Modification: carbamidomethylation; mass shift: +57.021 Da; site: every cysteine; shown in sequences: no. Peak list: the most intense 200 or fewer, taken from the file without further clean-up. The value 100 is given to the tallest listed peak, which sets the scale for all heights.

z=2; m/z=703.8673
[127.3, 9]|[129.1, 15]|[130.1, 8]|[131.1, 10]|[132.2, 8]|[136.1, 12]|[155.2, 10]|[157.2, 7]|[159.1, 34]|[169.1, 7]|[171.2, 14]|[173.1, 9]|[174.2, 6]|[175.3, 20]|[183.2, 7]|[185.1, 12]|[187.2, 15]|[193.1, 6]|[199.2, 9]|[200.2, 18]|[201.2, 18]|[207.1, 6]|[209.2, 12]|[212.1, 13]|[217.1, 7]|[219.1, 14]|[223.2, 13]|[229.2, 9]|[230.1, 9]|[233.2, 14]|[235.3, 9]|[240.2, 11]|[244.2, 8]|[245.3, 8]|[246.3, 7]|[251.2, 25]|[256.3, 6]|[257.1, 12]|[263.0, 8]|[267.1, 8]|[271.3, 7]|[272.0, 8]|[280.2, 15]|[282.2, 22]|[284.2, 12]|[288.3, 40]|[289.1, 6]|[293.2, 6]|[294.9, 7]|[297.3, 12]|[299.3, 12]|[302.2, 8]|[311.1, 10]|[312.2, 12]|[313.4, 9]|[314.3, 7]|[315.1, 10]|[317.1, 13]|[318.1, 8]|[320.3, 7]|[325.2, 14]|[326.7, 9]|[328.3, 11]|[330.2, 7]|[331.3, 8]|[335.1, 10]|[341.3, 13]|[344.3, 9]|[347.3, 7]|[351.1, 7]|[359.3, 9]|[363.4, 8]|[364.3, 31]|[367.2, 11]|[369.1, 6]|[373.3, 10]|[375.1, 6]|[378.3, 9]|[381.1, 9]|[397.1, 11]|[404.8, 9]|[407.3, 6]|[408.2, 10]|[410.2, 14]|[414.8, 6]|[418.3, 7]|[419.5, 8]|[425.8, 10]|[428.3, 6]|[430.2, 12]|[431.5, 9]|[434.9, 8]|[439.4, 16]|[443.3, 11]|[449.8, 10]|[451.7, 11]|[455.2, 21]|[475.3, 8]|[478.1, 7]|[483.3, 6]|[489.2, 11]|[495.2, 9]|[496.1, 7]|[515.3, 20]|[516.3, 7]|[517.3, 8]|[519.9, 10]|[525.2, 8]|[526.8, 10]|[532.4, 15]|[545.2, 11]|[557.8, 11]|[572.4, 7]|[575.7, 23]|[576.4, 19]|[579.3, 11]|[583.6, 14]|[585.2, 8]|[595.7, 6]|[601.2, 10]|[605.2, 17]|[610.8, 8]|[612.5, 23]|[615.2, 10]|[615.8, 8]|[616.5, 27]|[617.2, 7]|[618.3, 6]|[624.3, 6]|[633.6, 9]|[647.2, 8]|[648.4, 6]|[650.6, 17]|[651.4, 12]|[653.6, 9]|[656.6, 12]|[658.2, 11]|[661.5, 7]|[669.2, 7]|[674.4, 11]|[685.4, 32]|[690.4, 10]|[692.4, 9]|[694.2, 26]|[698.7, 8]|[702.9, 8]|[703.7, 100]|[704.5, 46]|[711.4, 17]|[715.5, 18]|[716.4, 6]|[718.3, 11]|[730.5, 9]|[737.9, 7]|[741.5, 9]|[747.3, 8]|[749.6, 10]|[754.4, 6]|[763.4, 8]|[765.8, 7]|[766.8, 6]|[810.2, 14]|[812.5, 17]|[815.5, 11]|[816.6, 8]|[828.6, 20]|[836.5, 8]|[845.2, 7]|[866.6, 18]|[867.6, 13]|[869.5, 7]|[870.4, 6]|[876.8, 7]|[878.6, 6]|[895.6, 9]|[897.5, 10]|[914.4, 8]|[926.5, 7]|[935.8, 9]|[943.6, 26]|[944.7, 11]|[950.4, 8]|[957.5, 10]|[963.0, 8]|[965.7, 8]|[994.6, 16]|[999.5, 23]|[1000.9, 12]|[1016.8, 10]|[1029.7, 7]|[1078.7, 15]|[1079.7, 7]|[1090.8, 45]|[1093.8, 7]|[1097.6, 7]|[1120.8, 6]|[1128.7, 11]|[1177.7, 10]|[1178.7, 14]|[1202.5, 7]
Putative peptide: TGASFDLVVNDIR
Confidence in the match: 99%
Molecular formula: C61H99N17O21 | Calculated monoisotopic mass: 1405.7201 Da | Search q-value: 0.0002 | Organism: Deinococcus radiodurans | Precursor neutral mass: 1405.720 Da | Residues the ladder does not order: T1-G2, N10-D11
What each peak is:
131.1 → a2
159.1 → b2
175.3 → y1
271.3 → y2-17
288.3 → y2
299.3 → b4-18
517.3 → y4
579.3 → b6
616.5 → y5
674.4 → b7-18
692.4 → b7
715.5 → y6
716.4 → y6 13C
828.6 → y7
943.6 → y8
944.7 → y8 13C
1090.8 → y9
1177.7 → y10

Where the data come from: Digestion protease: trypsin. Ions fragmented via HCD. Low-resolution MS/MS; allow 0.5 m/z on fragment masses.